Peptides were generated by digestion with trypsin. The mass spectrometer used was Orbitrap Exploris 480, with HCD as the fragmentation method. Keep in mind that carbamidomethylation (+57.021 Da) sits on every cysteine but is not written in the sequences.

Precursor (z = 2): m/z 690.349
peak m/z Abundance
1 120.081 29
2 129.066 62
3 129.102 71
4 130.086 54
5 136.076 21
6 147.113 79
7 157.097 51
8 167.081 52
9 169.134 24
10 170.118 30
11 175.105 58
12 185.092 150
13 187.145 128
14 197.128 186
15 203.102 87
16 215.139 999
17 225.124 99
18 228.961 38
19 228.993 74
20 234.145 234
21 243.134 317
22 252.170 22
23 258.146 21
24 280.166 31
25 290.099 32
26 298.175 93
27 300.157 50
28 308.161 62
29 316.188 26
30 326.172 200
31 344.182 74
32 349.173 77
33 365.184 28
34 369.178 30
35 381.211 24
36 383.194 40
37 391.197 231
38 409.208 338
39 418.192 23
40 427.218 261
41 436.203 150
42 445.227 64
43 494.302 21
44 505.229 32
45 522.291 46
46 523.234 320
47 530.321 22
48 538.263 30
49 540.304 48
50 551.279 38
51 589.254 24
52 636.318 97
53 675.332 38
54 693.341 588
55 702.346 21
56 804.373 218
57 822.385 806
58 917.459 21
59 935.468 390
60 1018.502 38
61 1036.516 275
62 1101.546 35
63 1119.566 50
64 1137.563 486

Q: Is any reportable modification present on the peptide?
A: Modifications to report: none.

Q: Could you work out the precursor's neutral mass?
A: (m/z − 1.00728) × 2 = 1378.683 Da.

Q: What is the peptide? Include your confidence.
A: EITTIEGLSSDSK [0.99]

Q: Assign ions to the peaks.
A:
| m/z | ion |
|---|---|
| 147.113 | y1+ +K |
| 234.145 | y2+ +S |
| 349.173 | y3+ +D |
| 436.203 | y4+ +S |
| 523.234 | y5+ +S |
| 636.318 | y6+ +L |
| 693.341 | y7+ +G |
| 822.385 | y8+ +E |
| 935.468 | y9+ +I |
| 1036.516 | y10+ +T |
| 1137.563 | y11+ +T |
| 243.134 | b2+ +EI |
| 344.182 | b3+ +T |
| 445.227 | b4+ +T |
| 129.102 | y1-H2O+ |
| 130.086 | y1-NH3+ |
| 418.192 | y4-H2O+ |
| 505.229 | y5-H2O+ |
| 675.332 | y7-H2O+ |
| 804.373 | y8-H2O+ |
| 917.459 | y9-H2O+ |
| 1018.502 | y10-H2O+ |
| 225.124 | b2-H2O+ |
| 326.172 | b3-H2O+ |
| 427.218 | b4-H2O+ |
| 540.304 | b5-H2O+ |
| 215.139 | a2+ |
| 316.188 | a3+ |
| 185.092 | TT-H2O internal |
| 203.102 | TT internal |
| 258.146 | GLS internal |
| 290.099 | SSD internal |
| 300.157 | IEG internal |

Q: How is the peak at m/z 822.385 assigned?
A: At m/z 822.385 the ion is y8+, which denotes the last 8 residues (EGLSSDSK), charge 1+.

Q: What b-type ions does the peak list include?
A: b2, b3 and b4.